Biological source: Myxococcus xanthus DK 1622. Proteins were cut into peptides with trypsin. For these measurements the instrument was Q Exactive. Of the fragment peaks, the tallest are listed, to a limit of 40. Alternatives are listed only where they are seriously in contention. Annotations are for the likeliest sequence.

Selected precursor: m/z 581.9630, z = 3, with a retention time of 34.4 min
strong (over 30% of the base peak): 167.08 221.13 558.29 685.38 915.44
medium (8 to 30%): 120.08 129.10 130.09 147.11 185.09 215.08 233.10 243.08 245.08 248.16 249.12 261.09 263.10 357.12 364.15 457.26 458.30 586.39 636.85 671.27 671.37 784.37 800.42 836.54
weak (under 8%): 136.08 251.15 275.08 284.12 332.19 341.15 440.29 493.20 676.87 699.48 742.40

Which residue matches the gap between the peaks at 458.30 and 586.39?
Spacing 128.09 -> lysine (K), residue mass 128.09.

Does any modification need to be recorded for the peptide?
No modification to report.

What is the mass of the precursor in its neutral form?
Result 1742.867 Da; calc: (m/z − 1.00728) × 3.

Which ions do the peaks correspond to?
147.11 is y1 +K; 248.16 is y2 +T; 458.30 is y4 +PL; 586.39 is y5 +K; 699.48 is y6 +I; 836.54 is y7 +H; 636.85 is y11^2+; 685.38 is y12^2+ +P; 457.26 is y12^3+; 742.40 is y13^2+ +N; 261.09 is b2 +EM; 129.10 is y1-H2O; 130.09 is y1-NH3; 440.29 is y4-H2O; 676.87 is y12-NH3^2+; 243.08 is b2-H2O; 357.12 is b3-H2O; 233.10 is a2; 284.12 is internal-PGE; 671.27 is internal-PGESYH; 136.08 is imm. Y

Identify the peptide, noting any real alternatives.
{"EMNPGESYHIKPLTK": "99%"}
Looks chimeric with: TFDELPENAK, charge 2, m/z 582.28; its peaks: 249.12 is b2; 332.19 is y3; 364.15 is b3; 493.20 is b4; 558.29 is y5; 671.37 is y6; 800.42 is y7; 915.44 is y8